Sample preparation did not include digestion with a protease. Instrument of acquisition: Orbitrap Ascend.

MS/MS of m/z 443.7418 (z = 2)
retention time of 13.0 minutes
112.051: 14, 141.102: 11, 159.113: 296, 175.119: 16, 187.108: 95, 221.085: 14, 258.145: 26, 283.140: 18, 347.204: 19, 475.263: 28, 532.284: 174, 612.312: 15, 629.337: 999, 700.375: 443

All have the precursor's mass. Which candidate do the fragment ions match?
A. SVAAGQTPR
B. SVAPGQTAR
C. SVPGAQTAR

Chosen: B (SVAPGQTAR). Matched b and y ions by option: 5 for A, 8 for B and 5 for C.

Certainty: 99%
Marked peaks:
175.12 y1
347.20 y3
475.26 y4
532.28 y5
629.34 y6
700.38 y7
187.11 b2
258.15 b3
612.31 y6-NH3
159.11 a2
283.14 int PGQ